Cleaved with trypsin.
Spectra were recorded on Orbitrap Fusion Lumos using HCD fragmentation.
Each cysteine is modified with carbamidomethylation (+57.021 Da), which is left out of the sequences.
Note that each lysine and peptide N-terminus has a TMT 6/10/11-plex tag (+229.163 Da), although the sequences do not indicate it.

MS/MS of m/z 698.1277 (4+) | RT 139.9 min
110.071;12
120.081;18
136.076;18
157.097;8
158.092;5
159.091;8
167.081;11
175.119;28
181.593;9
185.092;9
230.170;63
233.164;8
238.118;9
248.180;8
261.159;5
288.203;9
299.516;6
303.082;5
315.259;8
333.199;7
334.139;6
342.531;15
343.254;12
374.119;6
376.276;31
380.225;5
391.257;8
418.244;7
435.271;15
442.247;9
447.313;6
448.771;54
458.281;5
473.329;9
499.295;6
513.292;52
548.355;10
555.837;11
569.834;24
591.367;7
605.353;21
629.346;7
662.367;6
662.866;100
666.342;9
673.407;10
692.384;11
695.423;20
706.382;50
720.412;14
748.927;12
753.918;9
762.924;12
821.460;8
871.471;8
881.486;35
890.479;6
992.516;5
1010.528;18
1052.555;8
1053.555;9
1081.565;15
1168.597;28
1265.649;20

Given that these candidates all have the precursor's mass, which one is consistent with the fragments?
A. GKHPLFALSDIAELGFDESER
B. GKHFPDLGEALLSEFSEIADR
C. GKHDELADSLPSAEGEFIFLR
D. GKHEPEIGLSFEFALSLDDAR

Option: C; peptide: GKHDELADSLPSAEGEFIFLR.

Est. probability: 0.99
Labelled peaks:
175.119  y1
288.203  y2
435.271  y3
548.355  y4
695.423  y5
881.486  y7
1010.528  y8
1081.565  y9
1168.597  y10
1265.649  y11
391.257  b3++
448.771  b4++
299.516  b4+++
513.292  b5++
342.531  b5+++
569.834  b6++
380.225  b6+++
605.353  b7++
662.866  b8++
442.247  b8+++
706.382  b9++
762.924  b10++
890.479  b13++
158.092  y1-NH3
418.244  y3-NH3
992.516  y8-H2O
753.918  b10-H2O++
157.097  int(PS-CO)
167.081  int(PS-H2O)
185.092  int(PS)
233.164  int(FI-CO)
261.159  int(FI)
334.139  int(GEF)
110.071  immonium H
120.081  immonium F
230.170  intact tag